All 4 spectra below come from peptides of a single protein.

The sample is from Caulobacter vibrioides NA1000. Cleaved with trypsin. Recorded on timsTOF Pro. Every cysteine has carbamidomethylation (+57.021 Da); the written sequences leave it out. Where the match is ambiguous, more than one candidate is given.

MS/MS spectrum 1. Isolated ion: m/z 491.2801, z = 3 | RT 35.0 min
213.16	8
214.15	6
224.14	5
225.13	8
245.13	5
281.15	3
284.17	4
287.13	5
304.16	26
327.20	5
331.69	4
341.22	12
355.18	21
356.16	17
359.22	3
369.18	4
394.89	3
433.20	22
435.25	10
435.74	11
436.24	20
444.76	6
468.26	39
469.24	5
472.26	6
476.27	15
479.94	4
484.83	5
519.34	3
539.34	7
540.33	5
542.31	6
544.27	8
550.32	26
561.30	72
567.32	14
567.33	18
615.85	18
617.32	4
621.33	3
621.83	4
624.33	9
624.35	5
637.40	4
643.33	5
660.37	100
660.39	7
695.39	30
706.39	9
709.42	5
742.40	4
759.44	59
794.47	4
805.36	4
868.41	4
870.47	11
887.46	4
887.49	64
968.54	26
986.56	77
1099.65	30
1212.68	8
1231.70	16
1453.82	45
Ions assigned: 304.16 y2 +ER, 433.20 y3 +E, 561.30 y4 +K, 281.15 y4 2+, 660.37 y5 +V, 759.44 y6 +V, 887.49 y7 +Q, 986.56 y8 +V, 1099.65 y9 +L, 550.32 y9 2+, 615.85 y10 2+ +M, 544.27 y4-NH3, 643.33 y5-NH3, 742.40 y6-NH3, 870.47 y7-NH3, 435.25 y7-H2O 2+, 435.74 y7-NH3 2+, 968.54 y8-H2O, 1212.68 y10-H2O, 224.14 b2-H2O, 225.13 b2-NH3, 355.18 b3-H2O, 356.16 b3-NH3, 468.26 b4-H2O, 469.24 b4-NH3, 567.33 b5-H2O, 695.39 b6-H2O, 794.47 b7-H2O, 214.15 a2, 213.16 int LV, 327.20 int VQV, 341.22 int LVQ, 472.26 int MLVQ
Candidate sequences:
1) QIMLVQVVKEER, probability 0.99

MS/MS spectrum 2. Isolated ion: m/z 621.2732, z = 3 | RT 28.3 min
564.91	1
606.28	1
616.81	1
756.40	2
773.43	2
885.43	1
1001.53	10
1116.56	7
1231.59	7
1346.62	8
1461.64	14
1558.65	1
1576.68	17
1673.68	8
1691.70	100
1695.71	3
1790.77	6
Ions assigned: 773.43 y6, 1001.53 y8 +VE, 1116.56 y9 +D, 1231.59 y10 +D, 1346.62 y11 +D, 1461.64 y12 +D, 1576.68 y13 +D, 1691.70 y14 +D, 1790.77 y15 +V, 756.40 y6-NH3, 885.43 y7-NH3, 1558.65 y13-H2O, 1673.68 y14-H2O
Candidate sequences:
1) AVDDDDDDVEEELARR, probability 0.99

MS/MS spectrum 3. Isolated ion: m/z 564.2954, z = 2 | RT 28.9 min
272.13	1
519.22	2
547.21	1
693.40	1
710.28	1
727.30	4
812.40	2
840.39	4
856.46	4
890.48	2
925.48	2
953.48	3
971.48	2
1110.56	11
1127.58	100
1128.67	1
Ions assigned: 693.40 y5, 856.46 y6 +Y, 971.48 y7 +D, 272.13 b2 +RD, 727.30 b5 +YEY, 840.39 b6 +L, 953.48 b7 +L, 547.21 b4-NH3, 710.28 b5-NH3, 812.40 a6, 925.48 a7, 1127.58 prec
Candidate sequences:
1) RDYEYLLR, probability 0.99

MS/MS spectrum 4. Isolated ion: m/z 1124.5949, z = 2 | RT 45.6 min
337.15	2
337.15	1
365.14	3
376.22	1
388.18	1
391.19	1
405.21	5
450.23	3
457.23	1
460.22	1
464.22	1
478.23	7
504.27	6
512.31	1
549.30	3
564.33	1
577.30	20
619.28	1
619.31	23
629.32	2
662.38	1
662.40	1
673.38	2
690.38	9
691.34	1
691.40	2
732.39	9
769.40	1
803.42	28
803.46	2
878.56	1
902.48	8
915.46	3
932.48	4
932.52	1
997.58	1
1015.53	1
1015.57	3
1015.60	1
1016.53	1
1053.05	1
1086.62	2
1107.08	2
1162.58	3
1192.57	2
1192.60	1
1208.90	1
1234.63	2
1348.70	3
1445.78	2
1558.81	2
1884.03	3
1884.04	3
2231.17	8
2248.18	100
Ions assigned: 405.21 y4, 504.27 y5 +V, 619.31 y6 +D, 732.39 y7 +I, 803.42 y8 +A, 902.48 y9 +V, 1015.57 y10 +L, 1086.62 y11 +A, 1558.81 y15, 1884.04 y18 +LVI, 365.14 b4, 478.23 b5 +L, 577.30 b6 +V, 690.38 b7 +I, 932.48 b9 +NQ, 1162.58 b11 +TE, 1445.78 b14 +ALV, 388.18 y4-NH3, 997.58 y10-H2O, 460.22 b5-H2O, 915.46 b9-NH3, 1015.53 b10-H2O, 450.23 a5, 549.30 a6, 2248.18 prec, 376.22 int YLV
Candidate sequences:
1) SGGYLVINQTEALVAIDVNSGK, probability 0.99

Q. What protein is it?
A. Ribonuclease E (rne, A0A0H3CAR6).

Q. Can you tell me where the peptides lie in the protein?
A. AVDDDDDDVEEELARR (122-137), QIMLVQVVKEER (155-166), RDYEYLLR (240-247), SGGYLVINQTEALVAIDVNSGK (344-365).

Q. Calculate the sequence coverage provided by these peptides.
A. The protein has 898 residues and they cover 58 of them (6%).